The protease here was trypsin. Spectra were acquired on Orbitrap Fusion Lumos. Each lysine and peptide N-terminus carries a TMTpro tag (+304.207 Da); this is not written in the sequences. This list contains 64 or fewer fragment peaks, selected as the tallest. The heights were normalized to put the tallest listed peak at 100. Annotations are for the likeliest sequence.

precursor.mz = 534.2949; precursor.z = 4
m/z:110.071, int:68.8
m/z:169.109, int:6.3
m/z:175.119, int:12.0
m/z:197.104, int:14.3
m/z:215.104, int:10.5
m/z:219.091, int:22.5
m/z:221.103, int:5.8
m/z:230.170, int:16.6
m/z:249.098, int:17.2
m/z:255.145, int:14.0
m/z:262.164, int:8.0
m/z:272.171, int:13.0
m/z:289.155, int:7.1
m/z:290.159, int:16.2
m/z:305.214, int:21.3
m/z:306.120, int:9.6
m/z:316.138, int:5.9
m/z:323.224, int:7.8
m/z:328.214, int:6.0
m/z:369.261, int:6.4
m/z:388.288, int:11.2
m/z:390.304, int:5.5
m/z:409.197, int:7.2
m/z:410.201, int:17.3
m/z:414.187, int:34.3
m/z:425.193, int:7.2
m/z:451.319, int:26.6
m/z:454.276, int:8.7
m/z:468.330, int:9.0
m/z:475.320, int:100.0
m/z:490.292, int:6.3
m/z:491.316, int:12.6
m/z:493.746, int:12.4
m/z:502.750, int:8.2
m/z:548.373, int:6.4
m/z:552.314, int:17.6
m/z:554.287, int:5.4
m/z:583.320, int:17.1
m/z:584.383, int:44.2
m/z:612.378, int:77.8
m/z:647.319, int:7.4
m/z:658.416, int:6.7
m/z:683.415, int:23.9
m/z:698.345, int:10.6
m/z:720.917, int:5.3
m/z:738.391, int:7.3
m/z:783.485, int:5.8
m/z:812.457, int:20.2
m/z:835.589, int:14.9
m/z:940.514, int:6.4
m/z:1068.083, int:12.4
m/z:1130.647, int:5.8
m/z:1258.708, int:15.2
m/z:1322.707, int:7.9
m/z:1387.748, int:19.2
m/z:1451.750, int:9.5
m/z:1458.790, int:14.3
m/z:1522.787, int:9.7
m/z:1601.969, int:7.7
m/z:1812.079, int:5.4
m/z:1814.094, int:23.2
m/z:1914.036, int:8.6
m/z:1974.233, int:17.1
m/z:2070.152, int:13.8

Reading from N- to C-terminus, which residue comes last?
R (arginine).

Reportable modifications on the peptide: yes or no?
Yes, this peptide carries oxidation on M10.

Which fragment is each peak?
175.119 (y1), 272.171 (y2), 647.319 (y5), 1322.707 (y8), 1451.750 (y9), 1522.787 (y10), 475.320 (b2), 612.378 (b3), 683.415 (b4), 812.457 (b5), 940.514 (b6), 255.145 (y2-NH3), 454.276 (y4-CH4SO), 583.320 (y5-CH4SO), 698.345 (y6-CH4SO), 1130.647 (y7-CH4SO), 1258.708 (y8-CH4SO), 1387.748 (y9-CH4SO), 1458.790 (y10-CH4SO), 390.304 (a1), 584.383 (a3), 110.071 (immonium H), 305.214 (tag ion)

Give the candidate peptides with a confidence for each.
LGHAEQKDEM[Oxidation]VPR [very strong, 99%]

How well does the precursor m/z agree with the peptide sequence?
The calculated value is m/z 534.2947, and the resulting error is +0.3 ppm.

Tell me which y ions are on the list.
y1, y2, y5, y8, y9 and y10.